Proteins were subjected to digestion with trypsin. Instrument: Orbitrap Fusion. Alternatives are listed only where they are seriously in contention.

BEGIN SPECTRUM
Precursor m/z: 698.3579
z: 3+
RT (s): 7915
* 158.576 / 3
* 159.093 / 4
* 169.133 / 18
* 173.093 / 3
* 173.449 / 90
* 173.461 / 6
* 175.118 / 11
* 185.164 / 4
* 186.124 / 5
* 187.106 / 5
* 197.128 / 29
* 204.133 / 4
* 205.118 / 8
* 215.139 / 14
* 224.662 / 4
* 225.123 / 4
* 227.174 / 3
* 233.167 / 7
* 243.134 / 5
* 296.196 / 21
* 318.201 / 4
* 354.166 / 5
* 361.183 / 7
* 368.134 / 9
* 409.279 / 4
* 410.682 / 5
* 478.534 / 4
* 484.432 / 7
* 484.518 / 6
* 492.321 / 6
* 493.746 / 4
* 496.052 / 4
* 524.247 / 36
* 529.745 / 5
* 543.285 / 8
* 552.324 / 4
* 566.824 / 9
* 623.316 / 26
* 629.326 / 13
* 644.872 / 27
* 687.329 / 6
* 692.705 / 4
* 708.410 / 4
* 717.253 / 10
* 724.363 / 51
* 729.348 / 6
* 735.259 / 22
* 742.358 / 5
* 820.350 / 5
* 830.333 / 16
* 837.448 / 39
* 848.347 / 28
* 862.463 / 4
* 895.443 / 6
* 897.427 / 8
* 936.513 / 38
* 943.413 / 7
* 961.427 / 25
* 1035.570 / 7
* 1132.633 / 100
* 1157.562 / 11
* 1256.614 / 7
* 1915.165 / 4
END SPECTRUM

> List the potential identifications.
TADQGDM[Oxidation]IIPVVITVYADR, probability 99%

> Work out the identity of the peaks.
y1+ (175.118); y3+ (361.183); y4+ (524.247); y5+ (623.316); y6+ (724.363); y7+ (837.448); y8+ (936.513); y9+ (1035.570); y10+ (1132.633); y10++ (566.824); b2+ (173.093); b7+ (735.259); b8+ (848.347); b9+ (961.427); b11+ (1157.562); b12+ (1256.614); y6-NH3++ (354.166); b7-H2O+ (717.253); b8-H2O+ (830.333); b9-CH4SO+ (897.427); b9-H2O+ (943.413); a8+ (820.350); PV-CO internal (169.133); PV internal (197.128); IT internal (215.139); II internal (227.174); PVV internal (296.196); IPVV internal (409.279)

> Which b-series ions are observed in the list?
b2, b7, b8, b9, b11 and b12.